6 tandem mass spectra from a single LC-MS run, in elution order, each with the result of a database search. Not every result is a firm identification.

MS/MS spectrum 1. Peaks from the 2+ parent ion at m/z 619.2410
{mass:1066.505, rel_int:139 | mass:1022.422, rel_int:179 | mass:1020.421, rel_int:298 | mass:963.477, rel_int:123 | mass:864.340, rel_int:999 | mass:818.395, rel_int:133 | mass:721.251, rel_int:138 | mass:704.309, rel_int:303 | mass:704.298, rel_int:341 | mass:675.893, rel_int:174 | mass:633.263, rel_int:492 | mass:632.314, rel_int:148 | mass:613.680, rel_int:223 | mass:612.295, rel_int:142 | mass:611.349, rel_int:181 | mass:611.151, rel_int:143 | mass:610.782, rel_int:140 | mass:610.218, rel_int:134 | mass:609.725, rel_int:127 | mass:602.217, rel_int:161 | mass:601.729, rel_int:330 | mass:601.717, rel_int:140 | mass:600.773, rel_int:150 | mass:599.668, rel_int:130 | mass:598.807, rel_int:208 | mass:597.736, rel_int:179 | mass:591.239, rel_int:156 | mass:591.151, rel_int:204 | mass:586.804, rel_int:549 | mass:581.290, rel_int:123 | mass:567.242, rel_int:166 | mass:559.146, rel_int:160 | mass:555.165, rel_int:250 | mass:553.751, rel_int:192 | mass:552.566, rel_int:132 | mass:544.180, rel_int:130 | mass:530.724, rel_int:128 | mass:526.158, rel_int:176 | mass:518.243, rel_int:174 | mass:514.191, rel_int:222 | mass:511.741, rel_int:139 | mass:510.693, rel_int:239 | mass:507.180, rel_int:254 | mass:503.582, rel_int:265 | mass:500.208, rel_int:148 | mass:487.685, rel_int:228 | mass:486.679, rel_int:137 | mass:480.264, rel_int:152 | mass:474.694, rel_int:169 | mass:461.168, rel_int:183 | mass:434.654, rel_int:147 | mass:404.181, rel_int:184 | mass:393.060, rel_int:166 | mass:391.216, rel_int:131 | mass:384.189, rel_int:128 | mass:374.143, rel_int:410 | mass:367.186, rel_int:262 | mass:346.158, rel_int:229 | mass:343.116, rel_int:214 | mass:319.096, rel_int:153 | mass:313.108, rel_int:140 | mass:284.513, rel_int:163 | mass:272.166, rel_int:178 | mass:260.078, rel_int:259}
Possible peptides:
* GC[Carbamidomethyl]GVC[Carbamidomethyl]AN[Deamidated]NC[Carbamidomethyl]PK 0.85
* GC[Carbamidomethyl]GVC[Carbamidomethyl]ANN[Deamidated]C[Carbamidomethyl]PK 0.10
Taxon: Candidatus Lokiarchaeum
Annotation for the first candidate: 374.14 (b4) | 518.24 (y4) | 633.26 (y5) | 704.30 (y6) | 864.34 (y7) | 1020.42 (y9)

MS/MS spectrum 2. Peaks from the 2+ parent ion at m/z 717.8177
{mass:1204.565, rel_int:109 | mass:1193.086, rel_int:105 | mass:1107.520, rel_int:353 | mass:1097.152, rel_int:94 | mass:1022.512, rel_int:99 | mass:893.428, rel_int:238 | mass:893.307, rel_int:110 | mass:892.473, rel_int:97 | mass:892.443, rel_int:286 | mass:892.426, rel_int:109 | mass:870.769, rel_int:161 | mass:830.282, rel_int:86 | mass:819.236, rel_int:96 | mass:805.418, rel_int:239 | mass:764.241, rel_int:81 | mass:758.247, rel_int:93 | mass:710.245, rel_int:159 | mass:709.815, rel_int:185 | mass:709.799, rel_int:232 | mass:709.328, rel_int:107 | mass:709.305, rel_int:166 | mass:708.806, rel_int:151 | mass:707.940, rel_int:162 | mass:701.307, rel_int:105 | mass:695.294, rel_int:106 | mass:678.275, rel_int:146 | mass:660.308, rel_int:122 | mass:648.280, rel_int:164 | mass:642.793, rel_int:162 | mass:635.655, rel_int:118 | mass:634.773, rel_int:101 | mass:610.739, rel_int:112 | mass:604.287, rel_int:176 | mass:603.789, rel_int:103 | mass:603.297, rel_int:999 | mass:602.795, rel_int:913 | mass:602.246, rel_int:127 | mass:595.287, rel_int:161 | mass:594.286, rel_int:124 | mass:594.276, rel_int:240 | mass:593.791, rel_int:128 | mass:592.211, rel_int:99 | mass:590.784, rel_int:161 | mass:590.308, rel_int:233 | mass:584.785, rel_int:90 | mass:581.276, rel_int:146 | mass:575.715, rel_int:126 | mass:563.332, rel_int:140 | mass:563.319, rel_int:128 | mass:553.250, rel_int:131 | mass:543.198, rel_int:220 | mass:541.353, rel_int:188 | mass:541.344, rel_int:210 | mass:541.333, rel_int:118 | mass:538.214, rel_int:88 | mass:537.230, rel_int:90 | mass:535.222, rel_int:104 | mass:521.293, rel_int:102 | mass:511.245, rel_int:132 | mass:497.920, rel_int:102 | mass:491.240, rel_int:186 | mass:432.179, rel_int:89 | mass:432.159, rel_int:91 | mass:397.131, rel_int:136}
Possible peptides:
* DDPSQSTNVSGEAK 0.75
Annotation: 397.13 (b4-18) | 491.24 (y5) | 543.20 (b5) | 590.31 (y6) | 593.79 (y12-18^2+) | 594.28 (y12-17^2+) | 602.80 (y12^2+) | 603.30 (y12^2+ 13C) | 660.31 (y13^2+) | 708.81 (precursor-18^2+) | 709.31 (precursor-17^2+) | 805.42 (y8) | 892.44 (y9) | 1107.52 (y11) | 1204.57 (y12)

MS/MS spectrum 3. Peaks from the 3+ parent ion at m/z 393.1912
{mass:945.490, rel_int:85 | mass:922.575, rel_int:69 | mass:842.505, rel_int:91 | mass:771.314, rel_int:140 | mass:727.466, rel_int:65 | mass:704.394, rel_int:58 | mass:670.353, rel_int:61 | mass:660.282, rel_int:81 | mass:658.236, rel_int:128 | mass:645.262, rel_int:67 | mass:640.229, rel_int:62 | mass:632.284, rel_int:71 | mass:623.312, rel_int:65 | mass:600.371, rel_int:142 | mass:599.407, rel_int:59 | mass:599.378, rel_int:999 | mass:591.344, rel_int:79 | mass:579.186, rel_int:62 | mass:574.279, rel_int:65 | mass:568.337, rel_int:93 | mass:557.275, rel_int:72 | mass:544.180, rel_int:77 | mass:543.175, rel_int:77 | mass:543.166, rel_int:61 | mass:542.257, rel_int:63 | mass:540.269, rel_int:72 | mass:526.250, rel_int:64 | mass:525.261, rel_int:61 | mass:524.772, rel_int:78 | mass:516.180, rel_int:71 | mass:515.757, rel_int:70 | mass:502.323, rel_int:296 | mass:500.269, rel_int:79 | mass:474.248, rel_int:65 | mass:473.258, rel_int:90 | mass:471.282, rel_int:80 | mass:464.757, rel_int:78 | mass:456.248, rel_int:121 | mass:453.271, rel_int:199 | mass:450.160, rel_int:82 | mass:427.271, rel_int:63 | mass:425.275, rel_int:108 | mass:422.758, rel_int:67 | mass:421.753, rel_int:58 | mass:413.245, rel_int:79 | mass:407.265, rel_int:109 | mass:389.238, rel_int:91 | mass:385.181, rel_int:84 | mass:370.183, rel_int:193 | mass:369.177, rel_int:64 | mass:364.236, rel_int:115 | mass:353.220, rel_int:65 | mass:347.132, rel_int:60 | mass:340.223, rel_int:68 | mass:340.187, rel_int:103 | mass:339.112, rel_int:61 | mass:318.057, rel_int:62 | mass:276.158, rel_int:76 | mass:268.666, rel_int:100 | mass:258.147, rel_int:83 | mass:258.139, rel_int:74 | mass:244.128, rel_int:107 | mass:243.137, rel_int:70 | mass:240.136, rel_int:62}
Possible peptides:
* ECCDKPLLEK 0.99
Taxon: Bos taurus
Annotation: 244.13 (internal DK) | 258.15 (y2-18) | 276.16 (y2) | 318.06 (b3-18) | 364.24 (y6^2+) | 389.24 (y3) | 413.25 (y7-17^2+) | 421.75 (y7^2+) | 453.27 (internal PLLE) | 473.26 (y8^2+) | 502.32 (y4) | 515.76 (y9-18^2+) | 524.77 (y9^2+) | 579.19 (b5) | 599.38 (y5) | 658.24 (b6-18) | 727.47 (y6) | 771.31 (b7-18) | 842.51 (y7) | 945.49 (y8)

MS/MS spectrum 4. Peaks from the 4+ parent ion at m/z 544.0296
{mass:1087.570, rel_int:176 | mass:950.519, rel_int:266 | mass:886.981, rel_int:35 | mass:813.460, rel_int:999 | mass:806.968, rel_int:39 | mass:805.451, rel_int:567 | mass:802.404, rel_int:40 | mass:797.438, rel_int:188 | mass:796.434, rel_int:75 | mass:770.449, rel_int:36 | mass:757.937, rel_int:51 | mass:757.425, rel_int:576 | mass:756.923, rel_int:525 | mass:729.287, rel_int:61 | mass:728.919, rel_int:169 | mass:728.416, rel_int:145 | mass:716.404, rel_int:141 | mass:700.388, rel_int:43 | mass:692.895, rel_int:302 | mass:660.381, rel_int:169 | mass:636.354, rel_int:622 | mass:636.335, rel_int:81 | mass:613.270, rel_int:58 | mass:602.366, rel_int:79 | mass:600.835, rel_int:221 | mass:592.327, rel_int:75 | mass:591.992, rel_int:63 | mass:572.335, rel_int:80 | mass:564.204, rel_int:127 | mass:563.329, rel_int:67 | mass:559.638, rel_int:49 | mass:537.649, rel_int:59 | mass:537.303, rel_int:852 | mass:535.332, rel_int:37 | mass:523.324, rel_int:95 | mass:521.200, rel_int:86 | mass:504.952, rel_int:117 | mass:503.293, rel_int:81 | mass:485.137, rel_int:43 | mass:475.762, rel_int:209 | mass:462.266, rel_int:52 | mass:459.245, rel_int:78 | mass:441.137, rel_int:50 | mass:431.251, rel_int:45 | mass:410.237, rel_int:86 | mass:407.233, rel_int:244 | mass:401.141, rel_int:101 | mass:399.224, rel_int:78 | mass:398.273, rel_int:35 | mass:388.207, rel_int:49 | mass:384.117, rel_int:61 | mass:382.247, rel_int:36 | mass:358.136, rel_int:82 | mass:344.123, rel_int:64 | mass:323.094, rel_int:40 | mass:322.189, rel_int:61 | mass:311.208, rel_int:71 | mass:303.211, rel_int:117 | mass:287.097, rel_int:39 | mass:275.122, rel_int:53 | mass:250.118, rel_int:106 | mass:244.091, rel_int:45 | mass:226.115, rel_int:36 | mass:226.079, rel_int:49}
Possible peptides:
* [Carbamyl]-DQNYPGAIAIHHPNVAEKR 0.75
Annotation: 287.10 (b2) | 303.21 (y2) | 322.19 (internal AIH) | 384.12 (b3-17) | 388.21 (internal IHH) | 401.14 (b3) | 407.23 (y7^2+) | 459.25 (internal AIHH) | 462.27 (y12^3+) | 475.76 (y8^2+) | 503.29 (y4) | 504.95 (y14^3+) | 523.32 (internal PGAIAI) | 537.30 (y15^3+) | 564.20 (b4) | 592.33 (y10-17^2+) | 600.84 (y10^2+) | 602.37 (y5) | 636.35 (y11^2+) | 692.90 (y12^2+) | 716.40 (y6) | 728.42 (y13^2+) | 728.92 (y13^2+ 13C) | 756.92 (y14^2+) | 757.43 (y14^2+ 13C) | 796.43 (y7-17) | 805.45 (y15^2+) | 813.46 (y7) | 886.98 (y16^2+) | 950.52 (y8) | 1087.57 (y9)

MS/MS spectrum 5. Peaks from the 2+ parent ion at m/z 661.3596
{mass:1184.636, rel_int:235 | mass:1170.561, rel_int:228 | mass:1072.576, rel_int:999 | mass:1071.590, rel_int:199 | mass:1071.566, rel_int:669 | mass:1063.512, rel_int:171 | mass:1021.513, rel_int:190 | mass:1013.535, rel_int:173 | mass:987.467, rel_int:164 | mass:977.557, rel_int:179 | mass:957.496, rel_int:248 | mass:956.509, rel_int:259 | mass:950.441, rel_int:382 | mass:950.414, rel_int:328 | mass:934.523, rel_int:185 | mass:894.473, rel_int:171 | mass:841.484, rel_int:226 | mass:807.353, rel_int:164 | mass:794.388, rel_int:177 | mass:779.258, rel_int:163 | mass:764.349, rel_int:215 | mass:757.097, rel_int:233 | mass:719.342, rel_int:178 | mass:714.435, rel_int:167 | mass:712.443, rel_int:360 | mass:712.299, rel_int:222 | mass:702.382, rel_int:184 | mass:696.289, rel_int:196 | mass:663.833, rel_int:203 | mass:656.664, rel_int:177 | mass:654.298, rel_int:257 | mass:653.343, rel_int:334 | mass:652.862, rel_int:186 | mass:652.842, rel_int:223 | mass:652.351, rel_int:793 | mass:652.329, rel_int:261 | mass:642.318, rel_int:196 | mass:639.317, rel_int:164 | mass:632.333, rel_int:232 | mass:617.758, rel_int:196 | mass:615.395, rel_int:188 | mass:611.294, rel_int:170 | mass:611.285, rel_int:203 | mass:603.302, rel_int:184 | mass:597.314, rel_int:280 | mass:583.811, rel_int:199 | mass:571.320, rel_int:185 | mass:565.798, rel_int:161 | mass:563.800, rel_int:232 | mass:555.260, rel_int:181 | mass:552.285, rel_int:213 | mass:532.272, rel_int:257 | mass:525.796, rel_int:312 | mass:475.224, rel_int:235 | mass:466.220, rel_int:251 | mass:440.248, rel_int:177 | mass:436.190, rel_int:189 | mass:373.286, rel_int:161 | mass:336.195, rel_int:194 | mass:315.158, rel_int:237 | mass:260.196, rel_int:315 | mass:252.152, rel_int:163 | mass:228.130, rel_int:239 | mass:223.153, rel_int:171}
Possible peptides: none found

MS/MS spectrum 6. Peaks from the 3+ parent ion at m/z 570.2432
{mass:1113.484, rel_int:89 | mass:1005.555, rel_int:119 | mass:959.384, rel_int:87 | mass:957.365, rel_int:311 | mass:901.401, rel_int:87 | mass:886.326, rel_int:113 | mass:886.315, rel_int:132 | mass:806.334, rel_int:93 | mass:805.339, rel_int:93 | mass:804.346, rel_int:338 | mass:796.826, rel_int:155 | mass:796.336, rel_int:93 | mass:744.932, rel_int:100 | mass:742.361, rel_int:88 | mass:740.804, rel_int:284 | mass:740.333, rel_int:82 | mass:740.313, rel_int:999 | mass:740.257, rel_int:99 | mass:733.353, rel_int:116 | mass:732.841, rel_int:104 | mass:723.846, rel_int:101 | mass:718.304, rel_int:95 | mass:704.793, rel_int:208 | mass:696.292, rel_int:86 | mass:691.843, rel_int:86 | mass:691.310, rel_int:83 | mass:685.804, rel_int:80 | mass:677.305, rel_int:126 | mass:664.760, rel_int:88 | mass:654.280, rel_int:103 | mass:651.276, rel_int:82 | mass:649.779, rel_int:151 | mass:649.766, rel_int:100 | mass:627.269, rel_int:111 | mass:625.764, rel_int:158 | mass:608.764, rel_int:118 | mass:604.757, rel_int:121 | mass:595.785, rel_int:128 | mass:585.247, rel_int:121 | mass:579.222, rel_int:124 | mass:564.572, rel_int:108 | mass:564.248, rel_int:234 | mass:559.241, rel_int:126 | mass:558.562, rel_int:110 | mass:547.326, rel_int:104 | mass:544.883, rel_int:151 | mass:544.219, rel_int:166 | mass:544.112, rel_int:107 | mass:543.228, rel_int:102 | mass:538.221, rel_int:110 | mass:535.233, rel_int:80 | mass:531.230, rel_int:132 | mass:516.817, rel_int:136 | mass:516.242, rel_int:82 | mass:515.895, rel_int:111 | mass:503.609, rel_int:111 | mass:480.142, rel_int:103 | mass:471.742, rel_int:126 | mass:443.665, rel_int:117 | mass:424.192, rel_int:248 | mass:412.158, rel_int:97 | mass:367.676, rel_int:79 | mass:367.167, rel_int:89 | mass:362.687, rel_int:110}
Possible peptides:
* TQATGHGVAFC[Carbamidomethyl]MHEY 0.99
Taxon: Candidatus Lokiarchaeum
Annotation: 367.68 (b8-18^2+) | 443.67 (y6^2+) | 564.25 (precursor-18^3+) | 564.57 (precursor-17^3+) | 579.22 (y4) | 625.76 (y10^2+) | 654.28 (y11^2+) | 704.79 (y12^2+) | 740.31 (y13^2+) | 804.35 (y14^2+) | 886.33 (y6) | 957.37 (y7) | 1113.48 (b11-17)

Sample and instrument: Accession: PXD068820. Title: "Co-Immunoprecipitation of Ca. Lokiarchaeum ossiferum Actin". The sample was taken from Candidatus Lokiarchaeum ossiferum. Digestion of the proteins employed trypsin. Analysis was carried out on timsTOF HT.